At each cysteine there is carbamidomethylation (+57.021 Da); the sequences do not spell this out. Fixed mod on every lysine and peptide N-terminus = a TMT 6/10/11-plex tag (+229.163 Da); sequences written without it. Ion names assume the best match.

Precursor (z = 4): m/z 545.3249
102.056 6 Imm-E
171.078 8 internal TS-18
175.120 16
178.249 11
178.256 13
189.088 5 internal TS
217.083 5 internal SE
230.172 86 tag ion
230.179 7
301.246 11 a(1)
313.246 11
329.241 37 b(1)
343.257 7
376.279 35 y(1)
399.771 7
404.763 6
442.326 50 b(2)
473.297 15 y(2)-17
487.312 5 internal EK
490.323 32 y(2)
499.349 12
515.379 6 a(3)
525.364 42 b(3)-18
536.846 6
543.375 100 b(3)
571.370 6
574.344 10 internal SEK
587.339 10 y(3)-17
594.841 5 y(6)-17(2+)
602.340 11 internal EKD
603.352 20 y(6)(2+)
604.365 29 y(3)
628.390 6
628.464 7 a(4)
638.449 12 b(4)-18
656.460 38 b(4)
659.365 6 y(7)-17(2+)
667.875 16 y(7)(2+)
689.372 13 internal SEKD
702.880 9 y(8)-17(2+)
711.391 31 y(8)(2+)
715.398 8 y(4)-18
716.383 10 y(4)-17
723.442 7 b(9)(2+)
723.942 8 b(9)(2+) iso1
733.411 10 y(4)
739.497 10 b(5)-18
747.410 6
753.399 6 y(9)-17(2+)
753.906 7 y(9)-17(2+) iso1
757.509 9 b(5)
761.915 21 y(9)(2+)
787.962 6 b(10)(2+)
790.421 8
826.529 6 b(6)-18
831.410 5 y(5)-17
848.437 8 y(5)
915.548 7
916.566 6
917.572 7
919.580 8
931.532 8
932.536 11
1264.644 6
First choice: VITLTSEKDENNK, 99%
Modifications: only the fixed ones | Elemental formula: C86[13C]12H167N20[15N]3O31 | Theoretical neutral mass: 2177.2512 Da | Share of listed intensity explained: 82% | Bond coverage: 12 of 12 | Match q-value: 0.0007 | Organism: Desulfitobacterium hafniense

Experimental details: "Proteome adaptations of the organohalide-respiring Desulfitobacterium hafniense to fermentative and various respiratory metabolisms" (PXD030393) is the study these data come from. Organism(s): Desulfitobacterium hafniense DCB-2. Sample conditions: strain: DCB-2; material: cells; extract: OFF-Gel peptide fraction; fraction: 03. Proteins were subjected to digestion with trypsin. Instrument = Orbitrap Fusion Lumos; fragmentation = HCD.